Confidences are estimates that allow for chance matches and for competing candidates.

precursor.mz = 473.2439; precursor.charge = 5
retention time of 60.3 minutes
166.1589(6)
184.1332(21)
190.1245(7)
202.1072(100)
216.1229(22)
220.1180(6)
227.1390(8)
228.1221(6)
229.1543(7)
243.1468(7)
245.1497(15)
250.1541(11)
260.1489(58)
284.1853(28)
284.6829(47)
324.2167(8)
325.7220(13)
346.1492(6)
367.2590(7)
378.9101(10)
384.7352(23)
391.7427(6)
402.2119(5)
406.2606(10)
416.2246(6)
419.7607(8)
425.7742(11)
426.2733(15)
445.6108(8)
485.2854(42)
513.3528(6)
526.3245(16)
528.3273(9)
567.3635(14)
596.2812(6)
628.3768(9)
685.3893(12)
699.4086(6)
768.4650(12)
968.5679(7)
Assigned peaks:
513.3528: y4+
628.3768: y5+
419.7607: y7++
596.2812: b4+
227.1390: y2-NH3+
Candidate: FREYYEDMKYVPLDLRPK (prob. 60%)
Observed mass: 2361.183 Da

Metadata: The sample was obtained from Ectocarpus siliculosus. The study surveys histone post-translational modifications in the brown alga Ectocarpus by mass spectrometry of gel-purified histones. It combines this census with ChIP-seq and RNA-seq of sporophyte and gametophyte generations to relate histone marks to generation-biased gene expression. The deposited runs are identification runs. Digestion protease: trypsin. MS2 spectra: HCD, acquired on Q Exactive HF-X.